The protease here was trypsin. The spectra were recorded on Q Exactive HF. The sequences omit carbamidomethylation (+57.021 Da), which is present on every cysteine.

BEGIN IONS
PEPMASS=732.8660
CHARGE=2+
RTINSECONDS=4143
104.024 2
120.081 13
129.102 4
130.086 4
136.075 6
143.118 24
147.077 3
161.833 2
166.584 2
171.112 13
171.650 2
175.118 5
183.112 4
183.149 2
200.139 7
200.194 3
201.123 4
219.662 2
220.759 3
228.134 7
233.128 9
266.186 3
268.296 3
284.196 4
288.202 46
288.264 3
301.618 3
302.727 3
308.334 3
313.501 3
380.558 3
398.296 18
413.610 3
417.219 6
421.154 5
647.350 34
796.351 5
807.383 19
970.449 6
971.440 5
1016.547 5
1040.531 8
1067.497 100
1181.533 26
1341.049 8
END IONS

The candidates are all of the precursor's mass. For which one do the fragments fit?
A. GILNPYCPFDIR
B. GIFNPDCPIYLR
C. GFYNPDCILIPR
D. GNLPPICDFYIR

Final answer: A, GILNPYCPFDIR. The number of matched b and y ions is 9 for A, 3 for B, 1 for C and 2 for D.

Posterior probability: 99%
Fragment assignments:
120.08 → immonium F
136.08 → immonium Y
143.12 → a2+
171.11 → b2+
175.12 → y1+
200.14 → int. LN-CO
228.13 → int. LN
266.19 → b3-H2O+
284.20 → b3+
288.20 → y2+
421.15 → int. PYC
647.35 → y5+
807.38 → y6+
970.45 → y7+
1067.50 → y8+
1181.53 → y9+